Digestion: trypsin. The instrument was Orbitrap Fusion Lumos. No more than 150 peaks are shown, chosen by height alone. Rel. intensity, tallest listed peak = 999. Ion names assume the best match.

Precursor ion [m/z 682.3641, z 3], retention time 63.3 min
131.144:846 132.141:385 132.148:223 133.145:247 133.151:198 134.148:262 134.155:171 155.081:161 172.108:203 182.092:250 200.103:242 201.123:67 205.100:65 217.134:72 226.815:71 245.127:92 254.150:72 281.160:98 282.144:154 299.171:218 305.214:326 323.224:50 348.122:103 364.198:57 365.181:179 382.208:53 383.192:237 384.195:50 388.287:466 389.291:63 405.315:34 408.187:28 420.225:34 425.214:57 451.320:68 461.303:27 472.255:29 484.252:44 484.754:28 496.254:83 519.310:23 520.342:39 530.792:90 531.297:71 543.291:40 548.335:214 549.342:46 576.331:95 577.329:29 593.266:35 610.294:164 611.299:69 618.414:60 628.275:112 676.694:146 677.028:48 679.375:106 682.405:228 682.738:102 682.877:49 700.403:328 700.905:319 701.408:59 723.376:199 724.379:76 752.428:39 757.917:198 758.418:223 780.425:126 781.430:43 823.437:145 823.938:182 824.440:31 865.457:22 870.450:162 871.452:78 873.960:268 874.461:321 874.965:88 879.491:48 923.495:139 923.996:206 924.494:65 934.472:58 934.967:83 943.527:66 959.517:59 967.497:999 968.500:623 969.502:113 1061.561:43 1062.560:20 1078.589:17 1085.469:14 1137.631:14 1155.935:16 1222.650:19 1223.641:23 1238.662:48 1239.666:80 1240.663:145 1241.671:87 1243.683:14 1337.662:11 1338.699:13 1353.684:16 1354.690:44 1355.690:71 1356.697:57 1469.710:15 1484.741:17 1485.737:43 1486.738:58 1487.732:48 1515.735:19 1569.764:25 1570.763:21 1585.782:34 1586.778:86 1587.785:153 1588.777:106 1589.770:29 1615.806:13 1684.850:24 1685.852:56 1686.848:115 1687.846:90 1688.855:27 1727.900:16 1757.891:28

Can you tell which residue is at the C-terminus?
The residue is arginine (R).

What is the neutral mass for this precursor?
From (m/z − 1.00728) × 3 we get 2044.070 Da.

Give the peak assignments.
425.21 → y3
496.25 → y4
610.29 → y5
723.38 → y6
870.45 → y7
967.50 → y8
484.25 → y8++
700.40 → y9++
757.92 → y10++
823.44 → y11++
873.96 → y12++
923.50 → y13++
200.10 → b2
299.17 → b3
1078.59 → b7
408.19 → y3-NH3
593.27 → y5-NH3
182.09 → b2-H2O
281.16 → b3-H2O
282.14 → b3-NH3
382.21 → b4-H2O
383.19 → b4-NH3
628.28 → b6-H2O
1061.56 → b7-NH3
530.79 → b7-H2O++
172.11 → a2
676.69 → parent-NH3+++
201.12 → VT internal
217.13 → PF-CO internal
245.13 → PF internal
348.12 → TMD internal
472.26 → PFLN internal
520.34 → DK[TMTpro]-CO internal
543.29 → PFLNA internal
548.34 → DK[TMTpro] internal
679.38 → MDK[TMTpro] internal
780.43 → TMDK[TMTpro] internal
305.21 → intact tag
131.14 → tag reporter
132.14 → tag reporter
132.15 → tag reporter
133.15 → tag reporter
133.15 → tag reporter
134.15 → tag reporter
134.16 → tag reporter
384.20 → b4-NH3 isotope
484.75 → y8++ isotope
531.30 → b7-H2O++ isotope
549.34 → DK[TMTpro] internal isotope
611.30 → y5 isotope
677.03 → parent-NH3+++ isotope
700.91 → y9++ isotope
701.41 → y9++ 2nd isotope
724.38 → y6 isotope
758.42 → y10++ isotope
781.43 → TMDK[TMTpro] internal isotope
823.94 → y11++ isotope
824.44 → y11++ 2nd isotope
871.45 → y7 isotope
874.46 → y12++ isotope
874.97 → y12++ 2nd isotope
924.00 → y13++ isotope
924.49 → y13++ 2nd isotope
968.50 → y8 isotope
969.50 → y8 2nd isotope
1062.56 → b7-NH3 isotope

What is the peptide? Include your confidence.
QAVTMDK[TMTpro]PFLNAYSR
Reliability: almost certain, 99%